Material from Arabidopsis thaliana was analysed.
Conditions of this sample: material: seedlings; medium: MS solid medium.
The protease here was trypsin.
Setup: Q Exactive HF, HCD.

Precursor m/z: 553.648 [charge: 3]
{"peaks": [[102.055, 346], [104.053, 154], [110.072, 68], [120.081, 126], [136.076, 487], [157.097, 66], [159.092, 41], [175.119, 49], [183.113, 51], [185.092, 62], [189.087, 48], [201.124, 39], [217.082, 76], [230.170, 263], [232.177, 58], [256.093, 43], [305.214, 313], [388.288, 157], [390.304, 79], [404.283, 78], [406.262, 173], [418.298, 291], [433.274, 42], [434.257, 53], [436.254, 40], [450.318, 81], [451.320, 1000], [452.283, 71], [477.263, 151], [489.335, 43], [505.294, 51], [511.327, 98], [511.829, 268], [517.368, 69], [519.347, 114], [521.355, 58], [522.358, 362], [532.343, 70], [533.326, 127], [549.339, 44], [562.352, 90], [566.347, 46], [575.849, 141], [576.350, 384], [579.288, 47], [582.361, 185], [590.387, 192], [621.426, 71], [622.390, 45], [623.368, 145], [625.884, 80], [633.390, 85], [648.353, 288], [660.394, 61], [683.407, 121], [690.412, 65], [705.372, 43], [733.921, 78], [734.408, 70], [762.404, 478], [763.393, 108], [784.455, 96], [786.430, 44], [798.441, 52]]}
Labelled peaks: {"451.320": "y1 +K(tmtpro)", "582.361": "y2 +M", "683.407": "y3 +T", "784.455": "y4 +T", "418.298": "b1 +(tmtpro)-I", "533.326": "b2 +D", "648.353": "b3 +D", "390.304": "a1", "104.053": "imm M", "305.214": "whole tag"}
Top hit: (tmtpro)-IDDNITTMK(tmtpro) (prob. 0.99)
Modified residues: a TMTpro tag on the N-terminus and a TMTpro tag on K9
Chemical formula: C59[13C]14H125N13[15N]4O23S
Matched intensity: 30%
Cleavages seen: 7 of 8
Neutral mass: 1657.922 Da